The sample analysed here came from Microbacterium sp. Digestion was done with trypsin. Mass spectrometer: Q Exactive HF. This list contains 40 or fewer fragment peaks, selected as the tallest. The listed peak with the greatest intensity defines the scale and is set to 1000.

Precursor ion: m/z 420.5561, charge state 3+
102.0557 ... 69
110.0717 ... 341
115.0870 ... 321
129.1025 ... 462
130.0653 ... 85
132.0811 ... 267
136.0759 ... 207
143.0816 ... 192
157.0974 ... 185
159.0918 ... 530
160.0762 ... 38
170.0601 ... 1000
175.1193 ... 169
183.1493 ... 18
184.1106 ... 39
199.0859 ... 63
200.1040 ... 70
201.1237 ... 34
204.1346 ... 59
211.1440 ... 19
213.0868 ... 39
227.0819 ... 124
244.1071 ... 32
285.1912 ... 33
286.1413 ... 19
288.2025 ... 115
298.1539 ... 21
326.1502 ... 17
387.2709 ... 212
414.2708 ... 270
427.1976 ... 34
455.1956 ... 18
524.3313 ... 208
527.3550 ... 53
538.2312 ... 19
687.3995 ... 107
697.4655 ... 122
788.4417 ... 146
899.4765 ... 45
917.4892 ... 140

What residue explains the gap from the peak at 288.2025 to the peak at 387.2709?
The spacing of 99.0684 matches valine (V), whose residue mass is 99.0684.

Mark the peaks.
- y1, 175.1193
- y2, 288.2025
- y3, 387.2709
- y4, 524.3313
- y5, 687.3995
- y6, 788.4417
- y7, 917.4892
- b2, 244.1071
- y7-H2O, 899.4765
- GVE internal, 286.1413
- imm. E, 102.0557
- imm. H, 110.0717
- imm. Y, 136.0759
- imm. W, 159.0918

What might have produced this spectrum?
WGVETYHVLR
Estimated confidence: 99%
Likely also present: AAGLIPLGK [z=2] - b2 143.0816, b3 200.1040, y2 204.1346, y4 414.2708, y5 527.3550, y7 697.4655